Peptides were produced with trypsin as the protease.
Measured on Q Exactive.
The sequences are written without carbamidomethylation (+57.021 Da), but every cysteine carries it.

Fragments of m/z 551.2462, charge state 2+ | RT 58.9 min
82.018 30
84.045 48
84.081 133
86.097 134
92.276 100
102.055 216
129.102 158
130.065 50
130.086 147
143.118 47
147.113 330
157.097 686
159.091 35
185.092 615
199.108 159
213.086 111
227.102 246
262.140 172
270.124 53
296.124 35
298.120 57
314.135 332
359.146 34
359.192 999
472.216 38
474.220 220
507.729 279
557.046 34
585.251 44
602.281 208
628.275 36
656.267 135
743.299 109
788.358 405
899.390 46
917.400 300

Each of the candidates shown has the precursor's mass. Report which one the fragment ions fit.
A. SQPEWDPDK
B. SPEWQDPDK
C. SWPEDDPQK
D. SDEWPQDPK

Candidate B, SPEWQDPDK. b and y ions that find a matching peak: 7 for A, 12 for B, 3 for C and 4 for D.

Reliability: 0.99
Peak assignments: 147.113 y1 +K, 262.140 y2 +D, 359.192 y3 +P, 474.220 y4 +D, 602.281 y5 +Q, 788.358 y6 +W, 917.400 y7 +E, 507.729 y8(2+) +P, 185.092 b2 +SP, 314.135 b3 +E, 628.275 b5 +WQ, 743.299 b6 +D, 129.102 y1-H2O, 130.086 y1-NH3, 585.251 y5-NH3, 899.390 y7-H2O, 296.124 b3-H2O, 157.097 a2, 199.108 PE-CO internal, 213.086 DP internal, 227.102 PE internal, 656.267 PEWQD internal, 84.045 imm. E-H2O, 84.081 imm. K-NH3, 102.055 imm. E, 159.091 imm. W